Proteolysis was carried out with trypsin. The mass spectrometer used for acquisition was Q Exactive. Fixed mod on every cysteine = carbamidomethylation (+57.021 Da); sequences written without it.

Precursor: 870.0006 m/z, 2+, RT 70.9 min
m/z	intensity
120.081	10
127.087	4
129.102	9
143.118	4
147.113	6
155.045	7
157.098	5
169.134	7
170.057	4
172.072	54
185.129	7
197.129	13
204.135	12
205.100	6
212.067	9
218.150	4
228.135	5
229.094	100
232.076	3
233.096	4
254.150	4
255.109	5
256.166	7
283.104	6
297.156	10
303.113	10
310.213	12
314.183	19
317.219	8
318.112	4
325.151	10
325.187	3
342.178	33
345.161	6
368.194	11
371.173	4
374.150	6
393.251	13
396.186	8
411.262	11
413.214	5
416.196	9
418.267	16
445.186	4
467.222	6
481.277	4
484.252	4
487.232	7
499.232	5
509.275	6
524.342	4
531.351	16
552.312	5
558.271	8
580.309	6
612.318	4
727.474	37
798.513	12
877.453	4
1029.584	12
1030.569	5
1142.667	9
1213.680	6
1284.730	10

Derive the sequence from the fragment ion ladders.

The precursor's neutral mass is 1737.987 Da, given m/z 870.0006 and charge 2+.

In the y series, reading runs from the C-terminus and begins at water plus a proton (19.018):
y1 147.113: +128.095 = K
y2 204.135: +57.022 = G
y3 317.219: +113.084 = L/I
y4 418.267: +101.048 = T
y5 531.351: +113.084 = L/I
y7 727.474: +196.123 = a gap that fits P + V (order open)
y8 798.513: +71.039 = A
y10 1029.584: +231.071 = a gap that fits A + C(+57.02) (order open)
y11 1142.667: +113.083 = L/I
y13 1284.730: +142.063 = a mass that would fit A + A
Last y -> MH+ (whole peptide): 454.26 = an unresolved gap

b-ion ladder, read starting at the N-terminus, from a single proton (1.007):
b2 172.072: +171.065 = a gap that fits G + N (order open)
b3 229.094: +57.022 = G
b4 342.178: +113.084 = L/I

Given the precursor mass, the b ion at 342.178 and the y ion at 1284.730 break bonds that are 113.09 apart: L/I

Result: [171.065]GLL[142.063]L[231.071]A[196.123]LTLGK, incomplete where a mass is shown. Leu and Ile weigh the same, so both are written L.

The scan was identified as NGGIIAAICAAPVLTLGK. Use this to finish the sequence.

NG accounts for the 171.065 gap (calc. 171.064).
AA accounts for the 142.063 gap (calc. 142.074).
C(+57.02)A accounts for the 231.071 gap (calc. 231.068).
PV accounts for the 196.123 gap (calc. 196.121).
The whole peptide comes to 1737.981 Da, against 1737.987 measured.

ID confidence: 99%
Ions assigned:
m/z 129.10: y1-H2O
m/z 147.11: y1
m/z 155.05: b2-NH3
m/z 169.13: internal PV-CO
m/z 172.07: b2
m/z 185.13: internal IA
m/z 197.13: internal PV
m/z 204.14: y2
m/z 212.07: b3-NH3
m/z 228.14: internal GGI
m/z 229.09: b3
m/z 232.08: internal CA
m/z 256.17: internal IAA
m/z 303.11: internal CAA
m/z 310.21: internal PVL
m/z 314.18: a4
m/z 317.22: y3
m/z 325.15: b4-NH3
m/z 342.18: b4
m/z 345.16: internal AIC
m/z 411.26: internal PVLT
m/z 416.20: internal AAIC
m/z 418.27: y4
m/z 509.28: b6-NH3
m/z 524.34: internal PVLTL
m/z 531.35: y5
m/z 580.31: b7-NH3
m/z 727.47: y7
m/z 798.51: y8
m/z 1029.58: y10
m/z 1142.67: y11
m/z 1284.73: y13